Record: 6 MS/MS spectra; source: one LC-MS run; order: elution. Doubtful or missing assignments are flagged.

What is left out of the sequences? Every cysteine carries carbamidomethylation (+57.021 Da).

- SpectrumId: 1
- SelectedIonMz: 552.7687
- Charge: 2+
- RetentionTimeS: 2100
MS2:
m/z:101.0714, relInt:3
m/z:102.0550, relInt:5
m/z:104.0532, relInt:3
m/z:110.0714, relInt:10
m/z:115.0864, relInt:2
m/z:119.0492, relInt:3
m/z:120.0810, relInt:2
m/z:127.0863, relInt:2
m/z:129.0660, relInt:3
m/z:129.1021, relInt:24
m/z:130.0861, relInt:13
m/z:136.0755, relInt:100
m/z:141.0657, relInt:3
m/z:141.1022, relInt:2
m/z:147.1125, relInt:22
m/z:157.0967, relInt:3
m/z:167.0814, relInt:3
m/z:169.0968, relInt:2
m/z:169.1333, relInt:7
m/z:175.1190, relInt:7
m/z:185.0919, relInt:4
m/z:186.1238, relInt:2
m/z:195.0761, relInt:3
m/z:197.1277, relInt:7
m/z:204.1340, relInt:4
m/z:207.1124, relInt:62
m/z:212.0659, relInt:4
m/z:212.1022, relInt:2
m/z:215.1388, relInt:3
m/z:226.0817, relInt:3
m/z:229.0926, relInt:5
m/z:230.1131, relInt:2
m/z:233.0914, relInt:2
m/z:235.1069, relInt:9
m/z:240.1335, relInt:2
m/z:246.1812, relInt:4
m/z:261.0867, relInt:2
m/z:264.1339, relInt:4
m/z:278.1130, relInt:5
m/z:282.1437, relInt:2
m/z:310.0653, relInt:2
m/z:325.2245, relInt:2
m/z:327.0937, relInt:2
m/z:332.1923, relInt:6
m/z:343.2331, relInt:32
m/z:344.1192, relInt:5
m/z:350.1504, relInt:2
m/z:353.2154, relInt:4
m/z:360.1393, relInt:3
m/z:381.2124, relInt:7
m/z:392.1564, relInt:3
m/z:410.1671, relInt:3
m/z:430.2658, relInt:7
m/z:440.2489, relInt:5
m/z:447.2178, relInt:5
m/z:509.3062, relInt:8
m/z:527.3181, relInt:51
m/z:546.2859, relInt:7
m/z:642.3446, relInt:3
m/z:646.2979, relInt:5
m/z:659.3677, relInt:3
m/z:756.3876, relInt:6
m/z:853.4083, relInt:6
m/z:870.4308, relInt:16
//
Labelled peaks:
129.1021 y1-H2O
130.0861 y1-NH3
136.0755 imm Y
147.1125 y1
157.0967 int. PS-CO
167.0814 int. PS-H2O
169.1333 int. PV-CO
185.0919 int. PS
197.1277 int. PV
207.1124 a2
229.0926 int. NN
235.1069 b2
246.1812 y2
264.1339 int. PSP-H2O
278.1130 int. YN
282.1437 int. PSP
325.2245 y3-H2O
343.2331 y3
344.1192 int. NND
381.2124 int. PSPV
392.1564 int. YNN
430.2658 y4
509.3062 y5-H2O
527.3181 y5
642.3446 y6
756.3876 y7
853.4083 y8-NH3
870.4308 y8
Best match: AYNNDPSPVK - 99%
Chemical formula: C48H73N13O17 | Precursor mass error: -1.7 ppm | Explained intensity: 78% | Backbone bonds with an ion: 8 of 9

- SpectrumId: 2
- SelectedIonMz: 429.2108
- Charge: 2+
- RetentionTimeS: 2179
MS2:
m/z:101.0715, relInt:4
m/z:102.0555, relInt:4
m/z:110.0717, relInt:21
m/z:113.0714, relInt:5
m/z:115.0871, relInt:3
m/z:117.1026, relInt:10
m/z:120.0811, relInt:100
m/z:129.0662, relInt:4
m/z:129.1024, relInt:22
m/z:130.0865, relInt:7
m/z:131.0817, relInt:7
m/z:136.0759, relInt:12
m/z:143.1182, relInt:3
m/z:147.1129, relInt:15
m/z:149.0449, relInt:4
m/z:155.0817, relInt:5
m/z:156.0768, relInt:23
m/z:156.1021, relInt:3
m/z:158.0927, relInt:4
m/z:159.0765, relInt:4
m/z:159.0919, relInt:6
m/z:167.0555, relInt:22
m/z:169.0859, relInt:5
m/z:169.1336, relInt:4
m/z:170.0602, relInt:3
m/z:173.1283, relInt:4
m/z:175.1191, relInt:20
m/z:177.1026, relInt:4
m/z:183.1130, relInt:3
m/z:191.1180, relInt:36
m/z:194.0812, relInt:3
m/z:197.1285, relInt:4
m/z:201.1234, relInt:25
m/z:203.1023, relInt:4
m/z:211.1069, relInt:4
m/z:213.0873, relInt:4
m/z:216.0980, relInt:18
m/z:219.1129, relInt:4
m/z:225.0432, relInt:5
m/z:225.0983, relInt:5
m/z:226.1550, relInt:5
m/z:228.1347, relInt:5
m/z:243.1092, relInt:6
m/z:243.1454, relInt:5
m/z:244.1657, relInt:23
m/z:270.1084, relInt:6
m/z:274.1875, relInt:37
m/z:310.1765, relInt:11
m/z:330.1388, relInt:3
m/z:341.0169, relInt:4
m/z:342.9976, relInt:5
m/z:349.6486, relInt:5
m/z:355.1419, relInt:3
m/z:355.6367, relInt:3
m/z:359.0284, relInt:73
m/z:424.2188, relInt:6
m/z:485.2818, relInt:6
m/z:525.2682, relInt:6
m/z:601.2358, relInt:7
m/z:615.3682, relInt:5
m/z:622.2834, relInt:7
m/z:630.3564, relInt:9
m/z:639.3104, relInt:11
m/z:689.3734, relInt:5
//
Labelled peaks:
120.0811 imm F
129.1024 y1-H2O
130.0865 y1-NH3
136.0759 imm Y
147.1129 y1
191.1180 a2
219.1129 b2
310.1765 y2
330.1388 int. NTN
424.2188 y3
525.2682 y4
622.2834 y5-NH3
639.3104 y5
Best match: AFNTNYK - 85%; else another sequence or form - 15%
Chemical formula: C39H56N10O12 | Precursor mass error: -1.0 ppm | Explained intensity: 34% | Backbone bonds with an ion: 5 of 6

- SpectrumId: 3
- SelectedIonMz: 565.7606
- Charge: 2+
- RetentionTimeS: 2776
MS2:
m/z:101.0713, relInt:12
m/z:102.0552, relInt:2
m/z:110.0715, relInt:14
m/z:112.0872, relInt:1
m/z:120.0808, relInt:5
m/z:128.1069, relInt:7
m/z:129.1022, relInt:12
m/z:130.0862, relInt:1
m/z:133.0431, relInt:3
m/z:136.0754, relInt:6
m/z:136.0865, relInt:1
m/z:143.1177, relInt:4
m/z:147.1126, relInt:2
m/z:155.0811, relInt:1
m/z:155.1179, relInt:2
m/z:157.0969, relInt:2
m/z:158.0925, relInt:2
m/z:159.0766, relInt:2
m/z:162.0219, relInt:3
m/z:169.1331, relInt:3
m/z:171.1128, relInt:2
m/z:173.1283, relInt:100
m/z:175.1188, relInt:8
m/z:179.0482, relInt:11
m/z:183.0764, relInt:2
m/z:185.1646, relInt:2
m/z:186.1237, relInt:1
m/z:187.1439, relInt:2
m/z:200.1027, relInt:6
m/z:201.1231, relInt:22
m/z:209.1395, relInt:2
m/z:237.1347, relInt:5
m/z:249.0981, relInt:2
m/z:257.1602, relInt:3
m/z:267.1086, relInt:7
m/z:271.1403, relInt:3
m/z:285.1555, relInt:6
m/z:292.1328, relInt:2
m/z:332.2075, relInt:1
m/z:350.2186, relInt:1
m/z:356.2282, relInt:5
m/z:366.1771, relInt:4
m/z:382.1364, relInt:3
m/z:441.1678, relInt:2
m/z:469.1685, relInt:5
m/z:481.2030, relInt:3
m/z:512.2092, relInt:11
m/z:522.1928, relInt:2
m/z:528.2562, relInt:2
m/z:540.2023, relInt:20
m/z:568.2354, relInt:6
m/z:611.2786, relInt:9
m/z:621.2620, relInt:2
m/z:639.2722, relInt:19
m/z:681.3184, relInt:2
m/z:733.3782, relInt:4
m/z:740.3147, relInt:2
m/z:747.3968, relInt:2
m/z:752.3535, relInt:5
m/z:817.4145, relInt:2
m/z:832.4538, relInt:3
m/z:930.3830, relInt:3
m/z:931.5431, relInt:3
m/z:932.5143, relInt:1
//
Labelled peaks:
102.0552 imm E
110.0715 imm H
133.0431 imm C(cam)
173.1283 a2
179.0482 y1
201.1231 b2
292.1328 y2
350.2186 int. HVI
366.1771 int. EHV
382.1364 int. DEH
469.1685 int. SDEH
481.2030 int. DEHV
528.2562 y4
740.3147 b7
930.3830 y8
Best match: TVASDEHVIC - 55%; else another sequence or form - 45%

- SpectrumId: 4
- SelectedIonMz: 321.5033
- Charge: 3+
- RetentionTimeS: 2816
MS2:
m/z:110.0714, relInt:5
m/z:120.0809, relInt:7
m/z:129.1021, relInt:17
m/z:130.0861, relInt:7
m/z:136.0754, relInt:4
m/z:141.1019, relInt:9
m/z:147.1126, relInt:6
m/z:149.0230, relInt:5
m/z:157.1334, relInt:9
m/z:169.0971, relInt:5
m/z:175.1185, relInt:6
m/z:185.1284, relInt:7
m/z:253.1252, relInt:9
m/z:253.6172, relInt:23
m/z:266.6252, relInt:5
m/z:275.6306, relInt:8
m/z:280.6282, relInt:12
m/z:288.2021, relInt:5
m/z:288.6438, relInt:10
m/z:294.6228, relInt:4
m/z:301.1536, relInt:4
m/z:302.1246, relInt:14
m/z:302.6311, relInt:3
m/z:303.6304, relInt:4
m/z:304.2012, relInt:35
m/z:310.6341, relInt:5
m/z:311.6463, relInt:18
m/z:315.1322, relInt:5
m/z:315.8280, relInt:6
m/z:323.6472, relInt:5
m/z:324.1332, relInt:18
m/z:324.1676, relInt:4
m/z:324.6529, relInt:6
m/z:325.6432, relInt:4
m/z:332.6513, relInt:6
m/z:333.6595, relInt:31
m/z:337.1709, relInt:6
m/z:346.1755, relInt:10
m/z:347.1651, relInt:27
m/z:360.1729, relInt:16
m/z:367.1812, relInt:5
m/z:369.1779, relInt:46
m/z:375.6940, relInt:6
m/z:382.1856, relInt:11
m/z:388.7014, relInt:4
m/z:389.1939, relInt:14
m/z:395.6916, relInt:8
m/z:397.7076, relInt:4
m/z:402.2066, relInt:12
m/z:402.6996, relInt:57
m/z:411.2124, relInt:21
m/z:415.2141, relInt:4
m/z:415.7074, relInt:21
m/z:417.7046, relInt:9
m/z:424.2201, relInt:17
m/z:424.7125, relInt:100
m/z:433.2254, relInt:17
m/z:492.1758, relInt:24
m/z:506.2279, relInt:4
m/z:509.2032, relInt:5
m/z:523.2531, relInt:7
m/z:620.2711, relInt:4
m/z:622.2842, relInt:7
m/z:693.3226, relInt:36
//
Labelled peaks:
129.1021 y1-H2O
130.0861 y1-NH3
147.1126 y1
253.1252 b5++
302.1246 b6-NH3++
310.6341 b6++
315.8280 parent-NH3+++
324.6529 y6-H2O++
333.6595 y6++
360.1729 y7-H2O++
369.1779 y7++
417.7046 y8++
620.2711 b6
Best match: KPAADDPVK plus a sodium ion in place of a proton (+21.982 Da), site not determined - 90%

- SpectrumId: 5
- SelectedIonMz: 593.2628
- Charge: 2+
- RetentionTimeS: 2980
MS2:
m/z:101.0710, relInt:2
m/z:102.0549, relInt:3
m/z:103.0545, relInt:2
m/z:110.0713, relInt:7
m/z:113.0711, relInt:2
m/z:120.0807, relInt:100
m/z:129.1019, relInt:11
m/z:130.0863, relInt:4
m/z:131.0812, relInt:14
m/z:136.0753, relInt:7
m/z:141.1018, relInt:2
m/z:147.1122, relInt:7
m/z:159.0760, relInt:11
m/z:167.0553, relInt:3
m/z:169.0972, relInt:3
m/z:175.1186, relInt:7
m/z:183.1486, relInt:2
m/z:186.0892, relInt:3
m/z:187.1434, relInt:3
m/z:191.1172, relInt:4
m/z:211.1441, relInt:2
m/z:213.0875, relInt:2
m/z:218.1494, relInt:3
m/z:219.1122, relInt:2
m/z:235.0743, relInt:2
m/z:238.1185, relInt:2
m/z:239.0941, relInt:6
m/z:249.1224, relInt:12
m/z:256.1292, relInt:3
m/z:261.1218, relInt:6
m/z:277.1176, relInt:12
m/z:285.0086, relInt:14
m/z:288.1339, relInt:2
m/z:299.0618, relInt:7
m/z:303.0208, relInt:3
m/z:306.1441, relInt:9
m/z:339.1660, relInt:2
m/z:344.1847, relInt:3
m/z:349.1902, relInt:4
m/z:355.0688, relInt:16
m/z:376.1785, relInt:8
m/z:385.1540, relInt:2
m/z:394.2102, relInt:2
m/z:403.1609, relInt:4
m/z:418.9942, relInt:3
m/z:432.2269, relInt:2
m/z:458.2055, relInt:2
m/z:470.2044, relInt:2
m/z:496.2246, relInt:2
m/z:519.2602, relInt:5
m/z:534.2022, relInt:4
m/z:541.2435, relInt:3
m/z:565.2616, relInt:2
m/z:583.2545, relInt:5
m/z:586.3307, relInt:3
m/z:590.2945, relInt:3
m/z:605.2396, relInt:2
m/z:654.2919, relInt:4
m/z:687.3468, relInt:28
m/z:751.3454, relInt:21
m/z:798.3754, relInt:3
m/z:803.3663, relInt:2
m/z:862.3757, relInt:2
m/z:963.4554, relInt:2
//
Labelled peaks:
102.0549 imm E
120.0807 imm F
129.1019 y1-H2O
130.0863 y1-NH3
131.0812 a2
141.1018 int. PA-CO
147.1122 y1
159.0760 b2
169.0972 int. PA
191.1172 int. AF-CO
218.1494 y2
219.1122 int. AF
235.0743 int. SM(+15.99)
238.1185 int. PAS-H2O
249.1224 int. FE-CO
256.1292 int. PAS
277.1176 int. FE
288.1339 b3-H2O
306.1441 b3
349.1902 y3
376.1785 y7++
403.1609 int. PASM(+15.99)
432.2269 y4-CH4SO
496.2246 y4
519.2602 y5-CH4SO
534.2022 int. PASM(+15.99)M
583.2545 y5
590.2945 y6-CH4SO
605.2396 int. PASM(+15.99)MA
654.2919 y6
687.3468 y7-CH4SO
751.3454 y7
862.3757 y8-H2O
963.4554 y9-CH4SO
Best match: SAFEPASM(+15.99)MAK - 85%; else SAFEPASMM(+15.99)AK - 5%
Chemical formula: C50H80N12O17S2 | Precursor mass error: -8.0 ppm | Explained intensity: 71% | Backbone bonds with an ion: 9 of 10

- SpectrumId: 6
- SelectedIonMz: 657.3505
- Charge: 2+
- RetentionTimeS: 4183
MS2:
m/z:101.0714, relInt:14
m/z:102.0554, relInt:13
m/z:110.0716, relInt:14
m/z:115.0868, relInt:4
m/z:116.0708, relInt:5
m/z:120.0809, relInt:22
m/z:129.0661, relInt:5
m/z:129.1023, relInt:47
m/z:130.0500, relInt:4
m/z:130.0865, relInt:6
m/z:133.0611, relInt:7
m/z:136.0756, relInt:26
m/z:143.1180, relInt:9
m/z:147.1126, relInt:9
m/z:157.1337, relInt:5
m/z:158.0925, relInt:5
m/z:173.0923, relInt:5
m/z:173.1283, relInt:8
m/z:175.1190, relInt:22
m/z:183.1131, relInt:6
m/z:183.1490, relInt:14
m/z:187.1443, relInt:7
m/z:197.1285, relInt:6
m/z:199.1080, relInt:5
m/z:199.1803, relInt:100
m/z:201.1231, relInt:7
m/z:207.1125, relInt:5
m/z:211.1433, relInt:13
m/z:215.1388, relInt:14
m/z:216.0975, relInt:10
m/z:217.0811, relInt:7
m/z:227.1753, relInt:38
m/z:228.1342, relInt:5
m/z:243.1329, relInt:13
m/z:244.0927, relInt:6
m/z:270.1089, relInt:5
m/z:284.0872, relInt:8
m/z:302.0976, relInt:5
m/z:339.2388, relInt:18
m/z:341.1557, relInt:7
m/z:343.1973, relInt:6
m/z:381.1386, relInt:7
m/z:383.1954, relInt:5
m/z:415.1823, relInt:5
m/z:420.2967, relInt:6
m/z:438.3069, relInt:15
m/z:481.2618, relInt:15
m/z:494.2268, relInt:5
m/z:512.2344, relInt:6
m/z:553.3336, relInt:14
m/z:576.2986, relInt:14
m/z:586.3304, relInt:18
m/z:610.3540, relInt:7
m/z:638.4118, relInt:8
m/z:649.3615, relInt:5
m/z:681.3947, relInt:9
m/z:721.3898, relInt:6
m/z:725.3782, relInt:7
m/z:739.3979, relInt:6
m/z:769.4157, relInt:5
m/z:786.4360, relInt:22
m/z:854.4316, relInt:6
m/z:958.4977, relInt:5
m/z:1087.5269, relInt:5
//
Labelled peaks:
101.0714 imm Q
102.0554 imm E
199.1803 a2
216.0975 y2-H2O
217.0811 y2-NH3
227.1753 b2
270.1089 int. GDP
284.0872 int. EGD-H2O
302.0976 int. EGD
339.2388 int. PLK
343.1973 int. KVD
383.1954 int. GDPL
415.1823 int. LEGD
438.3069 int. PLKV
553.3336 int. PLKVD
576.2986 y5
681.3947 int. PLKVDQ
769.4157 y7-NH3
786.4360 y7
1087.5269 y10
Best match: LLEGDPLKVDQS - 80%; else another sequence or form - 20%

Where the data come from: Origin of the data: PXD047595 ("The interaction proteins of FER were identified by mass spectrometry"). Sample source (organism): Arabidopsis thaliana. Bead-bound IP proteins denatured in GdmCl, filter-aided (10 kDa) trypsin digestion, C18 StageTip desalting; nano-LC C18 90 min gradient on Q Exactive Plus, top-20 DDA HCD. Recorded for this sample: genotype: FER-GFP transgenic; treatment: FER-GFP pull-down. Digestion was done with trypsin. Precursors were fragmented using HCD; instrument: Q Exactive Plus.